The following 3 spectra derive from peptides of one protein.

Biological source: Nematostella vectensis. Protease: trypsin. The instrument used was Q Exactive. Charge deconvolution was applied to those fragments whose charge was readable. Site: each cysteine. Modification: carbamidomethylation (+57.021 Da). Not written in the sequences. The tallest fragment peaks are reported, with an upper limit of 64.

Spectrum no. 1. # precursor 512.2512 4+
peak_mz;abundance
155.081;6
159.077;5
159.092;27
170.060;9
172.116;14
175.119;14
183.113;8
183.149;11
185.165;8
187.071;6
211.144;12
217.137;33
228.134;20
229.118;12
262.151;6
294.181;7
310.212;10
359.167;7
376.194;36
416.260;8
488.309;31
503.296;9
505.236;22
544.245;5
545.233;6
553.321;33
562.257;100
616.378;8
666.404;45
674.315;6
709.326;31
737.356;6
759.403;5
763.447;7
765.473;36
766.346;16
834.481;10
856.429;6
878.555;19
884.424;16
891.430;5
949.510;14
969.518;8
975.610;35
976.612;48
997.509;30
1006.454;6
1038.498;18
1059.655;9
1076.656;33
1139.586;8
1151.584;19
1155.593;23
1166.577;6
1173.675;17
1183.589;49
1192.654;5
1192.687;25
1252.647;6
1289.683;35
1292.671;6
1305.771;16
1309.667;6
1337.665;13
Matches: {"LDKNEHFLWPGFGENSR": 0.99}
Ions assigned: 159.092: Imm-W | 175.119: y(1)+ | 229.118: b(2)+ | 262.151: y(2)+ | 359.167: y(3)-NH3+ | 376.194: y(3)+ | 505.236: y(4)+ | 544.245: y(5)-H2O+ | 545.233: y(5)-NH3+ | 562.257: y(5)+ | 709.326: y(6)+ | 737.356: b(6)+ | 766.346: y(7)+ | 856.429: a(7)+ | 884.424: b(7)+ | 969.518: a(8)+ | 997.509: b(8)+ | 1155.593: a(9)+ | 1183.589: b(9)+ | 1309.667: a(11)+ | 1337.665: b(11)+

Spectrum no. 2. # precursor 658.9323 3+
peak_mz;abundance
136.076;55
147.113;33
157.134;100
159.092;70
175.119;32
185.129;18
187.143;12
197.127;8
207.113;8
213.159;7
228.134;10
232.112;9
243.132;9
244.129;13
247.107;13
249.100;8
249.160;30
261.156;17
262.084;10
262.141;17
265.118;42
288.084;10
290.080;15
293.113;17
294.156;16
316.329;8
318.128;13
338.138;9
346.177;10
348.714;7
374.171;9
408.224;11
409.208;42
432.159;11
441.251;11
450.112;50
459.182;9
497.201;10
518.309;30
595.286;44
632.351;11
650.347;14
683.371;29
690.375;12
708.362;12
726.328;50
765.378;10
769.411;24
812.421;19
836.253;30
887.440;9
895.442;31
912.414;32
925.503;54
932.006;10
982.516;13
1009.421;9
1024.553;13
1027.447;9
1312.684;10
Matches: {"CECVGDDINWMWFDK": 0.99}
Ions assigned: 147.113: y(1)+ | 159.092: Imm-W | 244.129: y(2)-H2O+ | 262.084: a(2)+ | 262.141: y(2)+ | 288.084: GDD internal | 290.080: b(2)+ | 409.208: y(3)+ | 450.112: b(3)+ | 595.286: y(4)+ | 726.328: y(5)+ | 836.253: b(7)+ | 912.414: y(6)+ | 1009.421: y(7)-NH3+

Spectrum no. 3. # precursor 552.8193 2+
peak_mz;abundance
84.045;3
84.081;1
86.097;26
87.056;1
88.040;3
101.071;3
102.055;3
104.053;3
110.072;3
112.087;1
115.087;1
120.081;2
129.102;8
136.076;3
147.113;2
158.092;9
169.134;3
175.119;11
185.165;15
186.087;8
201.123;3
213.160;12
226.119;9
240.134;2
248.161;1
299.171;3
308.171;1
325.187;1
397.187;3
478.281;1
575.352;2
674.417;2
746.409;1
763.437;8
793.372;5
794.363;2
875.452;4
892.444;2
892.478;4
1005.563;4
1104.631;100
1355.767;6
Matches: {"VLEWVFRR": 0.99}
Ions assigned: 84.045: Imm-E-H2O | 86.097: Imm-L/I | 102.055: Imm-E | 112.087: Imm-R-NH3 | 120.081: Imm-F | 158.092: y(1)-NH3+ | 175.119: y(1)+ | 185.165: a(2)+ | 213.160: b(2)+ | 746.409: y(5)-NH3+ | 763.437: y(5)+ | 875.452: y(6)-NH3+ | 892.478: y(6)+ | 1005.563: y(7)+ | 1104.631: parent+

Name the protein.
phosphoenolpyruvate carboxykinase (GTP) (NEMVEDRAFT_v1g166166, A7S416).

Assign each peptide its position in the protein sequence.
CECVGDDINWMWFDK (296-310), LDKNEHFLWPGFGENSR (511-527), VLEWVFRR (528-535).

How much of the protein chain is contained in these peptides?
40 of 619 residues, which is 6%.